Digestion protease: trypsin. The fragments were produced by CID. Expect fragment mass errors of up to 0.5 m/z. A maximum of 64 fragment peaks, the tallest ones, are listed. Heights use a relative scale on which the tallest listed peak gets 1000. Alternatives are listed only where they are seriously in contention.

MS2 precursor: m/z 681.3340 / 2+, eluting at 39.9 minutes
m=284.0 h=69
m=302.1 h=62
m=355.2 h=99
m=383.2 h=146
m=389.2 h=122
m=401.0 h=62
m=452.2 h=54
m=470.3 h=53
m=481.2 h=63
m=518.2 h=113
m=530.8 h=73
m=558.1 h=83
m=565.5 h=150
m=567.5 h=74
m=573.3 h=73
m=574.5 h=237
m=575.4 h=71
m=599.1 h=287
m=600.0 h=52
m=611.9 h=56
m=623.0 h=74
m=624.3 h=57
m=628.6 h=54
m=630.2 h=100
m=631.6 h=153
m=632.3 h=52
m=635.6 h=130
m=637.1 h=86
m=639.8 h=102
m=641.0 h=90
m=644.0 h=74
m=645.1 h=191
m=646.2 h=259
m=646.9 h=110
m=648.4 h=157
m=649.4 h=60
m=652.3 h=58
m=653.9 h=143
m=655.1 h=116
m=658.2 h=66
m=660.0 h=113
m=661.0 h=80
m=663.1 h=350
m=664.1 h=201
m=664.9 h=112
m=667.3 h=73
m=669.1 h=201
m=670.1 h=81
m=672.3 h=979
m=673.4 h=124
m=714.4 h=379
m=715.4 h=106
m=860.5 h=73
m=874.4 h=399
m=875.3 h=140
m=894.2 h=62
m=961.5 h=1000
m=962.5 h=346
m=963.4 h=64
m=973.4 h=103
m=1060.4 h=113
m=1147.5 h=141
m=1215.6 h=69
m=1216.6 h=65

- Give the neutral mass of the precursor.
  Take the m/z, subtract 1.00728, multiply what remains by 2, and you get 1360.653 Da.

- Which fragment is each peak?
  [(389.2, "y3"), (518.2, "y4"), (714.4, "y6"), (874.4, "y7"), (961.5, "y8"), (481.2, "y8^2+"), (1060.4, "y9"), (530.8, "y9^2+"), (1147.5, "y10"), (574.5, "y10^2+"), (302.1, "b3"), (648.4, "b6"), (973.4, "b9"), (1215.6, "b11"), (284.0, "b3-H2O"), (383.2, "b4-H2O"), (470.3, "b5-H2O"), (630.2, "b6-H2O"), (672.3, "precursor-H2O^2+"), (649.4, "b6 13C"), (715.4, "y6 13C"), (875.3, "y7 13C"), (962.5, "y8 13C"), (1216.6, "b11 13C")]

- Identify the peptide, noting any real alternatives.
  #1 VDSVSC[Carbamidomethyl]PVELEK	high